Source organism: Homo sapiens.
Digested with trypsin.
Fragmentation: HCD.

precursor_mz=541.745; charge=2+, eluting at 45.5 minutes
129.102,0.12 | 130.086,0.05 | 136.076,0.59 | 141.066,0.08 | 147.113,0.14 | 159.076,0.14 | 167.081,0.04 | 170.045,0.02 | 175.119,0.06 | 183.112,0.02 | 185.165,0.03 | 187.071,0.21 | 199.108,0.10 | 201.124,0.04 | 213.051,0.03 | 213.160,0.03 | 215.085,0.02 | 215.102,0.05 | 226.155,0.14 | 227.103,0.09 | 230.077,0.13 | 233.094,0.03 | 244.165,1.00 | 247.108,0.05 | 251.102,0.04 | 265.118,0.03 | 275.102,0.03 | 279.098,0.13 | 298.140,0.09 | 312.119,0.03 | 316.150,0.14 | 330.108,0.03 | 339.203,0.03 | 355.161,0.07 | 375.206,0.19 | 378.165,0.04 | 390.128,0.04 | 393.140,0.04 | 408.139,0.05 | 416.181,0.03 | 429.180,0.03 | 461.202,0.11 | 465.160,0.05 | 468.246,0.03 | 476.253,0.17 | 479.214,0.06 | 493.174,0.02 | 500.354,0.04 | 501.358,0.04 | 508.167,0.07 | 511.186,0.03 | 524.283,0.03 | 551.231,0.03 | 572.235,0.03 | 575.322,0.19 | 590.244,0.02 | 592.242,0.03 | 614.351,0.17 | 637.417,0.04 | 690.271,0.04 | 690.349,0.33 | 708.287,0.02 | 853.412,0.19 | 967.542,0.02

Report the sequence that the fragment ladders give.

Precursor neutral mass is 1081.475 Da (m/z 541.745, charge state 2+).

The y ions, taken from the C-terminus, build up from water plus a proton (19.018):
y1 147.113: +128.095 = K
y2 244.165: +97.052 = P
y3 375.206: +131.041 = M
y4 476.253: +101.047 = T
y5 575.322: +99.069 = V
y6 690.349: +115.027 = D
y7 853.412: +163.063 = Y
Subtracting the last y ion from MH+: 229.07 = tentatively D + N, order unknown

b-ion series, N-terminus onward, starting at 1.007 (a proton):
b2 230.077: +229.070 = tentatively D + N, order unknown
b3 393.140: +163.063 = Y
b4 508.167: +115.027 = D
b6 708.287: +200.120 = tentatively L/I + S, or T + V, order unknown
Beyond the last b ion, up to the whole peptide (MH+, less water): 356.19 = a gap that this step does not resolve

Together the steps give <229.070>YDVTMPK, with each open stretch written as its mass.

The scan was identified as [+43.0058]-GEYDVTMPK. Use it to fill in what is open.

[+43.0058]-GE weighs 229.070, for the gap of 229.070.
The whole peptide comes to 1081.475 Da, against 1081.475 measured.

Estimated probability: 0.99
Peaks accounted for: y1-H2O at 129.102, y1-NH3 at 130.086, immonium Y at 136.076, y1 at 147.113, int. VT-H2O at 183.112, int. VT at 201.124, int. TM-H2O at 215.085, int. DV at 215.102, y2-H2O at 226.155, b2 at 230.077, int. TM at 233.094, y2 at 244.165, int. YD-CO at 251.102, int. YD at 279.098, int. DVT-H2O at 298.140, int. DVT at 316.150, y3 at 375.206, int. YDV at 378.165, int. EYD-H2O at 390.128, b3 at 393.140, int. EYD at 408.139, y4 at 476.253, int. YDVT at 479.214, b4 at 508.167, y5 at 575.322, b6-H2O at 690.271, y6 at 690.349, b6 at 708.287, y7 at 853.412